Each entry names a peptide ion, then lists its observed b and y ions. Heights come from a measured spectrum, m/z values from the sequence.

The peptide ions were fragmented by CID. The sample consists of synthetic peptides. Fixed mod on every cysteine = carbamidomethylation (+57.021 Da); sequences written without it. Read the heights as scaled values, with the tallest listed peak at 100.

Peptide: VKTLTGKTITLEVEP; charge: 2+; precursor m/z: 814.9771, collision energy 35
> {228.171, 1} = b2
> {245.113, 1} = y2
> {329.218, 1} = b3
> {344.182, 1} = y3
> {415.261, 1} = b8(2+)
> {442.302, 1} = b4
> {473.224, 1} = y4
> {515.295, 1} = y9(2+)
> {522.327, 1} = b10(2+)
> {543.350, 2} = b5
> {578.869, 1} = b11(2+)
> {586.308, 1} = y5
> {594.330, 1} = y11(2+)
> {600.372, 1} = b6
> {643.390, 5} = b12(2+)
> {650.872, 1} = y12(2+)
> {687.356, 1} = y6
> {692.924, 19} = b13(2+)
> {701.395, 3} = y13(2+)
> {728.466, 2} = b7
> {757.445, 100} = b14(2+)
> {765.443, 2} = y14(2+)
> {800.440, 1} = y7
> {829.514, 1} = b8
> {901.488, 1} = y8
> {942.598, 3} = b9
> {1029.583, 1} = y9
> {1043.646, 2} = b10
> {1086.604, 1} = y10
> {1156.730, 6} = b11
> {1187.652, 1} = y11
> {1285.773, 3} = b12
> {1300.736, 1} = y12
> {1384.841, 7} = b13
> {1401.784, 1} = y13
> {1513.884, 1} = b14

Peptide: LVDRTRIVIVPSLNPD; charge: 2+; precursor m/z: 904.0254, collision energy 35
> {328.187, 2} = b3
> {345.140, 3} = y3
> {458.225, 1} = y4
> {477.298, 4} = b8(2+)
> {484.288, 4} = b4
> {533.840, 8} = b9(2+)
> {545.257, 1} = y5
> {583.374, 14} = b10(2+)
> {585.336, 2} = b5
> {611.861, 2} = y11(2+)
> {631.901, 3} = b11(2+)
> {642.309, 27} = y6
> {662.385, 1} = y12(2+)
> {675.417, 10} = b12(2+)
> {731.959, 26} = b13(2+)
> {740.436, 100} = y13(2+)
> {741.378, 19} = y7
> {741.437, 19} = b6
> {788.980, 78} = b14(2+)
> {797.949, 20} = y14(2+)
> {837.507, 46} = b15(2+)
> {847.483, 8} = y15(2+)
> {854.462, 4} = y8
> {854.521, 4} = b7
> {953.530, 5} = y9
> {953.589, 5} = b8
> {1066.614, 11} = y10
> {1066.673, 11} = b9
> {1165.742, 29} = b10
> {1222.715, 4} = y11
> {1262.794, 1} = b11
> {1323.763, 7} = y12
> {1349.826, 1} = b12
> {1462.910, 3} = b13
> {1479.864, 1} = y13
> {1576.953, 2} = b14
> {1594.891, 1} = y14

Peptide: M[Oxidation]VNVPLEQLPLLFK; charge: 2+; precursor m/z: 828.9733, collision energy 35
> {247.111, 2} = b2
> {294.181, 2} = y2
> {361.154, 11} = b3
> {407.265, 2} = y3
> {460.222, 27} = b4
> {494.297, 1} = y8(2+)
> {520.349, 1} = y4
> {550.839, 1} = y9(2+)
> {557.275, 1} = b5
> {599.366, 4} = y10(2+)
> {617.402, 15} = y5
> {648.900, 2} = y11(2+)
> {670.359, 2} = b6
> {705.921, 2} = y12(2+)
> {730.486, 5} = y6
> {755.456, 1} = y13(2+)
> {799.402, 2} = b7
> {858.545, 3} = y7
> {927.460, 3} = b8
> {987.587, 5} = y8
> {1040.544, 10} = b9
> {1100.671, 2} = y9
> {1137.597, 1} = b10
> {1197.724, 100} = y10
> {1250.681, 2} = b11
> {1296.793, 6} = y11
> {1363.765, 6} = b12
> {1410.836, 7} = y12
> {1509.904, 1} = y13
> {1510.834, 3} = b13